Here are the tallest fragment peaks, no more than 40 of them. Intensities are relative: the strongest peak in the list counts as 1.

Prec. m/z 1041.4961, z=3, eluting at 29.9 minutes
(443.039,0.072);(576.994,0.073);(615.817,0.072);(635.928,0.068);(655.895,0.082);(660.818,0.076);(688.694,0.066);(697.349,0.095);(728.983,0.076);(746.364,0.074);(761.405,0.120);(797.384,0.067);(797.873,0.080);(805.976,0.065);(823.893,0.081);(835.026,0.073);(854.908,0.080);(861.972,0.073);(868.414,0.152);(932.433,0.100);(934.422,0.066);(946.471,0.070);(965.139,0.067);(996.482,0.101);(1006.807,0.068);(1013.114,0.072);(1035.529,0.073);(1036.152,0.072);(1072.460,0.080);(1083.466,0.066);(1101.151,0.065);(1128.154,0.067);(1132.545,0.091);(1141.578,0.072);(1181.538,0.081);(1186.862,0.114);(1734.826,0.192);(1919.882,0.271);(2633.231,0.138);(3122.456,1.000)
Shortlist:
#1 QHFLEGAQQGPAGAAEAAAGGAGEGQGQNMLAK (confidence 0.60)
Neutral mass: 3121.466 Da
Annotation: precursor = 3122.456 | b21 = 1919.882 | b18 = 1734.826 | y7 = 761.405 | y11 = 1132.545 | b17-NH3++ = 823.893 | b26++ = 1181.538 | y9 = 946.471

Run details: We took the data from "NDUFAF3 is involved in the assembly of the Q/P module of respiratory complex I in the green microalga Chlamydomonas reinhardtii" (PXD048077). The sample analysed here came from Chlamydomonas reinhardtii. The sample: material: purified mitochondria; extract: immunoprecipitation eluate. The protease here was trypsin. Run on Q Exactive.